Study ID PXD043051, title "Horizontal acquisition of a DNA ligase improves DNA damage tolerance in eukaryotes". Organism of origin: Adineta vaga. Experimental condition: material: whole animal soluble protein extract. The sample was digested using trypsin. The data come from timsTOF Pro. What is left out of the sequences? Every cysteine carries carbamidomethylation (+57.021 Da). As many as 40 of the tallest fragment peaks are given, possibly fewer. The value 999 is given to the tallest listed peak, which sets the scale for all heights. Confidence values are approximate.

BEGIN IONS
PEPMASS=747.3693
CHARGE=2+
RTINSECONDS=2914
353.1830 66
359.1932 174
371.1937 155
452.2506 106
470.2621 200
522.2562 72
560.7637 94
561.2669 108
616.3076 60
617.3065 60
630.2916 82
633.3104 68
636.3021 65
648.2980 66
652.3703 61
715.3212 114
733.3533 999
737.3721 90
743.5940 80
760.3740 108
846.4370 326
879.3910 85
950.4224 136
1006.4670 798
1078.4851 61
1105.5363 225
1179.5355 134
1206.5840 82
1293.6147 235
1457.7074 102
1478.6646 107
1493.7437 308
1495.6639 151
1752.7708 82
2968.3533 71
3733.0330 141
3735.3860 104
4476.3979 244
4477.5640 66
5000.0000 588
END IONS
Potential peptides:
1. SISTVCIPNYPDK, probability 99%
Formula: C65H104N16O22S | Calculated mass: 1492.7232 Da | Precursor mass error: +0.6 ppm | Matched intensity: 51% | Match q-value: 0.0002 | Residues whose order the peaks leave open: S1-I2, P11-K13
Fragment ions: y3 = 359.1932, b4-H2O = 371.1937, b5-H2O = 470.2621, y4 = 522.2562, b6-H2O = 630.2916, y5 = 636.3021, b6 = 648.2980, y6 = 733.3533, y7 = 846.4370, y8 = 1006.4670, y9 = 1105.5363, y10 = 1206.5840, y11 = 1293.6147